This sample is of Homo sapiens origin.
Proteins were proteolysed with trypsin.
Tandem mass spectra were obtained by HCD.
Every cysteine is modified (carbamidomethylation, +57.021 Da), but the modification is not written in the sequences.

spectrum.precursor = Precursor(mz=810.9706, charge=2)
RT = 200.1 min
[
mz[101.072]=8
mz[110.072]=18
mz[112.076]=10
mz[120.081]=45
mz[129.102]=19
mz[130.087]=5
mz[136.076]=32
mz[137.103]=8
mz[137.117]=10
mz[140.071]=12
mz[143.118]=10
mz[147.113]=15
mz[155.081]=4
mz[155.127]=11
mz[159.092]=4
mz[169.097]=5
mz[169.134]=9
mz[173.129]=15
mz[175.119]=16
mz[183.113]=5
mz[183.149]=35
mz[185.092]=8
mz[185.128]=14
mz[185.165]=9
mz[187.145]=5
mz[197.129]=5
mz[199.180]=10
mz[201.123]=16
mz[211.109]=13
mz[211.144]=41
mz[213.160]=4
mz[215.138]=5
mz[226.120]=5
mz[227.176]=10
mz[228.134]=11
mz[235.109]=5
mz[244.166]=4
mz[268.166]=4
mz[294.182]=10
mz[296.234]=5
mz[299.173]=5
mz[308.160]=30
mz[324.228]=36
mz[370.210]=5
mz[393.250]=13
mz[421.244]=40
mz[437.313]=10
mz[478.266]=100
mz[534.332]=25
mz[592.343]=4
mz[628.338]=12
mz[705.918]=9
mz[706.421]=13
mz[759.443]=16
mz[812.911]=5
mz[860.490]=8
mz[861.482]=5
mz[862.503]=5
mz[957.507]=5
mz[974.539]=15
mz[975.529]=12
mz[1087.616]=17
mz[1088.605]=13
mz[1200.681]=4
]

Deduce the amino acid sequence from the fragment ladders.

The precursor has m/z 810.9706 and charge 2+, which gives a neutral mass of 1619.927 Da.

From the C-terminus, the y series, with water plus one proton (19.018) as its origin:
y1 147.113: +128.095 = K
y2 294.182: +147.069 = F
y4 478.266: +184.084 = tentatively P + S, order unknown
y 759.443: +281.177 = a gap, not read here
y 860.490: +101.047 = T
y 974.539: +114.049 = N
y 1087.616: +113.077 = L/I
y 1200.681: +113.065 = L/I
The gap from the last y ion to the whole peptide (MH+) is 420.25, which corresponds to a gap, not read here

The b ions, taken from the N-terminus, build up from a proton (1.007):
b1 140.071: +139.064 = P with the terminal +42.01
b2 211.109: +71.038 = A
b3 308.160: +97.051 = P
b4 421.244: +113.084 = L/I
b5 534.332: +113.088 = L/I
b 862.503: +328.171 = a gap, not read here

Result: (ac)-PAPLLLNT[281.177][184.084]FK, incomplete where a mass is shown. Any L could be I.

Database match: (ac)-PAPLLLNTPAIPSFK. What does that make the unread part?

The gap of 281.177 is PAI, calculated 281.174.
The gap of 184.084 is PS, calculated 184.085.
Calculated mass 1619.929 Da; observed 1619.927 Da.

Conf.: very strong, 99%
Annotation: 112.076 -> a1, 120.081 -> imm. F, 129.102 -> y1-H2O, 130.087 -> y1-NH3, 140.071 -> b1, 147.113 -> y1, 169.097 -> int. AP, 183.113 -> a2, 183.149 -> int. PL-CO, 185.092 -> int. PS, 185.128 -> int. AI, 199.180 -> int. LL-CO, 211.109 -> b2, 211.144 -> int. PL, 227.176 -> int. LL, 228.134 -> int. LN, 235.109 -> int. SF, 294.182 -> y2, 308.160 -> b3, 324.228 -> int. PLL, 393.250 -> a4, 421.244 -> b4, 437.313 -> int. PLLL, 478.266 -> y4, 534.332 -> b5, 592.343 -> y11-NH3 2+, 705.918 -> y13 2+, 706.421 -> y13 2+ iso1, 759.443 -> y7, 860.490 -> y8, 862.503 -> b8, 957.507 -> y9-NH3, 974.539 -> y9, 1087.616 -> y10, 1200.681 -> y11